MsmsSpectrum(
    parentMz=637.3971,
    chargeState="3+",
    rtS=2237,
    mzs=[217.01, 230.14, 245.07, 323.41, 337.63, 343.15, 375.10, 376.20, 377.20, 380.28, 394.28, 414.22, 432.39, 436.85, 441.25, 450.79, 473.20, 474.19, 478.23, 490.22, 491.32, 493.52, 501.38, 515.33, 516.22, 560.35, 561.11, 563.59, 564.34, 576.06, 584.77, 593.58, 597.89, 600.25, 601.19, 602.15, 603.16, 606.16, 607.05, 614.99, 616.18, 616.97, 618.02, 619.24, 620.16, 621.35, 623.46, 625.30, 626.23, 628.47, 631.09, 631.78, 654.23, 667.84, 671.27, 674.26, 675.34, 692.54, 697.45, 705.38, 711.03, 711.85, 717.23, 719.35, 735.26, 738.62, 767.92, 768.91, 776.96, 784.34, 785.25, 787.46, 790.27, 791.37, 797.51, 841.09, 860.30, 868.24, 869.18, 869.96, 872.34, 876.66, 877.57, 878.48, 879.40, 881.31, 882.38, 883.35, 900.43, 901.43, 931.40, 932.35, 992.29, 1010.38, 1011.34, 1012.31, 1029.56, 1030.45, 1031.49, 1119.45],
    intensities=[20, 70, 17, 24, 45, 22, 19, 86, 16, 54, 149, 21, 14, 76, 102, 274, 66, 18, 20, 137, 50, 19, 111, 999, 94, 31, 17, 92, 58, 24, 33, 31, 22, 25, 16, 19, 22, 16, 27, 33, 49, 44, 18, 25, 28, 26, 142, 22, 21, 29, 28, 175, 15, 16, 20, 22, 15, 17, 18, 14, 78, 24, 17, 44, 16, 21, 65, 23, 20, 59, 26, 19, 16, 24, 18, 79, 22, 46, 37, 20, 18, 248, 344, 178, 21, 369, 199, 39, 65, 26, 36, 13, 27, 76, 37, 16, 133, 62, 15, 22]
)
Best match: (+229.16)-SK(+229.16)LIEPFFNK(+229.16)
Match confidence: 99%
Close rivals: nothing close
Formula: C83[13C]12H151N16[15N]3O21
Bond coverage: 7 of 9
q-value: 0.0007
Taxon: Homo sapiens
Precursor neutral mass: 1909.169 Da
Ions assigned:
y1: 376.20
y2: 490.22
y4: 784.34
y5: 881.31
y5++: 441.25
y6: 1010.38
b2: 674.26
b3++: 394.28
b4: 900.43
b4++: 450.79
b5: 1029.56
b5++: 515.33
b6++: 563.59
b9++: 767.92
y2-NH3: 473.20
y1 isotope: 377.20
y2-NH3 isotope: 474.19
y2 isotope: 491.32
y4 isotope: 785.25
y5 isotope: 882.38
b4 isotope: 901.43
y6 isotope: 1011.34
b5 isotope: 1030.45

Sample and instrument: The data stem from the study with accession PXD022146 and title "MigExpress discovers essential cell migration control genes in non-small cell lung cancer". The sample comes from Homo sapiens. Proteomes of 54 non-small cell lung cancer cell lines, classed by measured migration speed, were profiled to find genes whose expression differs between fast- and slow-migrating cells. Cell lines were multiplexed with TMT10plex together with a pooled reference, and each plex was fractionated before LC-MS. Urea lysis, in-solution tryptic digestion, SepPAK cleanup, TMT10plex labelling, trimodal mixed-mode fractionation into 32 fractions; DDA multi-notch MS3 on Orbitrap Fusion Lumos, 1 h gradient per fraction. Experimental condition: material: cultured cells (cell lysate); medium: RPMI with 10% FBS. Digestion protease: trypsin. Mass spectrometer: Orbitrap Fusion Lumos. Fragmentation method: CID. Expect fragment mass errors of up to 0.5 m/z.